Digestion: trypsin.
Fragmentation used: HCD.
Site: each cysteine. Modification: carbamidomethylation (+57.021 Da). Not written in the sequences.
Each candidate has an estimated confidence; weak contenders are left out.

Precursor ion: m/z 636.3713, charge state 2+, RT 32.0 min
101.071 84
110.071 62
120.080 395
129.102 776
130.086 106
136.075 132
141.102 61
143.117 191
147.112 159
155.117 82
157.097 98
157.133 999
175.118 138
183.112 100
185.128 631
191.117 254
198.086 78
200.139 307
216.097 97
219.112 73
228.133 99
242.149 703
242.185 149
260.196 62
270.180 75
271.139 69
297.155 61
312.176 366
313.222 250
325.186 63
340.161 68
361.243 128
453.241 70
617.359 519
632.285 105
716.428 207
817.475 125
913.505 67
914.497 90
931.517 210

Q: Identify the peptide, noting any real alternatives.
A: ALGVNTVGAQTLK (secure)

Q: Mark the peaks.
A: immonium Q at 101.071 | y1-H2O at 129.102 | y1-NH3 at 130.086 | y1 at 147.112 | GV internal at 157.097 | a2 at 157.133 | b2 at 185.128 | NT-H2O internal at 198.086 | NT internal at 216.097 | VGA internal at 228.133 | b3 at 242.149 | y2-H2O at 242.185 | y2 at 260.196 | LGV internal at 270.180 | GVN internal at 271.139 | y3 at 361.243 | y6 at 617.359 | y7 at 716.428 | y8 at 817.475 | y9-H2O at 913.505 | y9-NH3 at 914.497 | y9 at 931.517

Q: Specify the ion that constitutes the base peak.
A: The ion observed at m/z 157.133 is a2. It represents the first 2 residues (AL), charge 1+, minus CO.

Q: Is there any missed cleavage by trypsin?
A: The peptide contains none.